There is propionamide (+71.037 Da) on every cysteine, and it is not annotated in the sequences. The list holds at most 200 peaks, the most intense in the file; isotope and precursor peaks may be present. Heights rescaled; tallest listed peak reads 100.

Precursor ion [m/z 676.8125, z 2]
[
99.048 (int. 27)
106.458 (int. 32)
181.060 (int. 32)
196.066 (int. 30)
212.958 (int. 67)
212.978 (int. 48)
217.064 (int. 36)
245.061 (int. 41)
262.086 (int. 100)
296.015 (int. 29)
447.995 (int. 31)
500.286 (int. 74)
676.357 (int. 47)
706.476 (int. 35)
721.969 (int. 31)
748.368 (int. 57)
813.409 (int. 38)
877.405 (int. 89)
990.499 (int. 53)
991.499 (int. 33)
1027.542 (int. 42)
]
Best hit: M[Oxidation]NTLEM[Oxidation]TPEVR, 0.99
Matched intensity: 54%
Backbone bonds with an ion: 5 of 10
Protein: Heme oxygenase 1 (HMOX1, Q5E9F2)
Residues: 187-197
Organism: Bos taurus
Precursor neutral mass: 1351.610 Da
Residues whose order the peaks leave open: M1-N2, M6-T7, P8-R11
Labelled peaks: b2-NH3 (245.061) | b2 (262.086) | y4 (500.286) | y6 (748.368) | y7-CH4SO (813.409) | y7 (877.405) | y8 (990.499) | y8 isotope (991.499) | y9-CH4SO (1027.542)

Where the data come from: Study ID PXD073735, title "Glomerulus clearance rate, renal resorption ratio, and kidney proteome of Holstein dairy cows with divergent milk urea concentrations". The sample under study is from Bos taurus. Digestion enzyme: trypsin. Measurements were performed with Q Exactive HF as the instrument.